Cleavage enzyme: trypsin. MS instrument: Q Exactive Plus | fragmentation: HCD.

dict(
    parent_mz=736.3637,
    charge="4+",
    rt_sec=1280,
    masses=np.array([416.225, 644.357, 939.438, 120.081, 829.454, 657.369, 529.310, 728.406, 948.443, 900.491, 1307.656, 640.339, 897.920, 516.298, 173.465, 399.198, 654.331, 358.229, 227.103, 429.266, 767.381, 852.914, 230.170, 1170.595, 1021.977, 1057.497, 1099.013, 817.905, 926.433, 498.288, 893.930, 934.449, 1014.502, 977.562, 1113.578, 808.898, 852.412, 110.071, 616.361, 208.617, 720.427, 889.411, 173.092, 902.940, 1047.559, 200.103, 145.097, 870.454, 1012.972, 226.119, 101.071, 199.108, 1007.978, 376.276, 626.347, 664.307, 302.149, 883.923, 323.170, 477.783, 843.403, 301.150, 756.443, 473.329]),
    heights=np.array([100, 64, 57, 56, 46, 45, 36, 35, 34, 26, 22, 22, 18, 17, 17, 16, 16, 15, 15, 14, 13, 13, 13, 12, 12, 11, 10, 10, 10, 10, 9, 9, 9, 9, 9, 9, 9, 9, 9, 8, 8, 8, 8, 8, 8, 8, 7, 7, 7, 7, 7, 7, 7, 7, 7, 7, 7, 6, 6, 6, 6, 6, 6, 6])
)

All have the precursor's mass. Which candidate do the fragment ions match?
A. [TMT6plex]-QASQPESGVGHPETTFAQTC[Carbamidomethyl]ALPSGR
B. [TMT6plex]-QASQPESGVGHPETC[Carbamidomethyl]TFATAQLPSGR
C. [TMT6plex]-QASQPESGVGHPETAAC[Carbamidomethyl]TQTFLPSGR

Candidate B. Series b and y, matched ions: 15 for A, 24 for B and 15 for C.

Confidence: almost certain, 99%
Marked peaks: 416.225 y4+; 208.617 y4++; 529.310 y5+; 657.369 y6+; 728.406 y7+; 829.454 y8+; 900.491 y9+; 1047.559 y10+; 358.229 b1+; 429.266 b2+; 516.298 b3+; 644.357 b4+; 870.454 b6+; 1014.502 b8+; 1113.578 b9+; 1170.595 b10+; 1307.656 b11+; 654.331 b11++; 767.381 b13++; 817.905 b14++; 897.920 b15++; 948.443 b16++; 1021.977 b17++; 1057.497 b18++; 302.149 y3-NH3+; 399.198 y4-NH3+; 200.103 y4-NH3++; 640.339 y6-NH3+; 498.288 b3-H2O+; 626.347 b4-H2O+; 808.898 b14-H2O++; 889.411 b15-NH3++; 939.438 b16-H2O++; 1012.972 b17-H2O++; 1099.013 b19-H2O++; 616.361 a4+; 145.097 int(AT-CO); 173.092 int(AT); 199.108 int(PE-CO); 226.119 int(QP); 227.103 int(PE); 301.150 int(TAQ); 101.071 imm(Q); 110.071 imm(H); 120.081 imm(F); 230.170 tag ion